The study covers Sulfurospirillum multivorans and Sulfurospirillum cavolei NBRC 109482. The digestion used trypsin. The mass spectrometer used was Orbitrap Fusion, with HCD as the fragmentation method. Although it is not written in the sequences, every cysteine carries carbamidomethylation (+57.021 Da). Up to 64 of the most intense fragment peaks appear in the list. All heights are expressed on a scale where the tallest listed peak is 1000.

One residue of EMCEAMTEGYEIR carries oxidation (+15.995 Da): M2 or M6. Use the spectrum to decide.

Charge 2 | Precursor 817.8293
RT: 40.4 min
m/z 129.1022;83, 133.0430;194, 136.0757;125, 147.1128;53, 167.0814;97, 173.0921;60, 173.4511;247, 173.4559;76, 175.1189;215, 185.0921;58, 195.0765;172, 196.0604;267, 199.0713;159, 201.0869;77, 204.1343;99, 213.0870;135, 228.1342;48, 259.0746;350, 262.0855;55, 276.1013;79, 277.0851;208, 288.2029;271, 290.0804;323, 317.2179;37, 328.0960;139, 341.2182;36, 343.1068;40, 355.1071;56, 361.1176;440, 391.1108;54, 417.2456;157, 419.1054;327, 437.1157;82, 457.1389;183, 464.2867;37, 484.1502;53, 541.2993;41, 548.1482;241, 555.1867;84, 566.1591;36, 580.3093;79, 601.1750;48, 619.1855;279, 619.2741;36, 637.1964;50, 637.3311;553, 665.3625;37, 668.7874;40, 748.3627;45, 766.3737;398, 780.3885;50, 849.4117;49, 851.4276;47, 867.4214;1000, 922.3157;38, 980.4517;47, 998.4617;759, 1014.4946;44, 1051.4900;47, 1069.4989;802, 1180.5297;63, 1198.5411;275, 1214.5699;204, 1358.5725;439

Compatible with y8 at 998.4617, y9 at 1069.4989 and y11 at 1358.5725: M2. Not compatible: M6. So it is M2: EM(ox)CEAMTEGYEIR.

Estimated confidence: 99%
Ions assigned:
y1: 175.1189
y2: 288.2029
y3: 417.2456
y4: 580.3093
y5: 637.3311
y6: 766.3737
y7: 867.4214
y8: 998.4617
y9: 1069.4989
y10: 1198.5411
y11: 1358.5725
b2: 277.0851
b3: 437.1157
b4: 566.1591
b5: 637.1964
y6-H2O: 748.3627
y7-H2O: 849.4117
y8-H2O: 980.4517
y9-H2O: 1051.4900
y10-H2O: 1180.5297
b2-CH4SO: 213.0870
b2-H2O: 259.0746
b3-H2O: 419.1054
b4-H2O: 548.1482
b5-H2O: 619.1855
int EA-CO: 173.0921
int EA: 201.0869
int CE-CO: 262.0855
int CE: 290.0804
int CEA-H2O: 343.1068
int CEA: 361.1176
imm. C(cam): 133.0430
imm. Y: 136.0757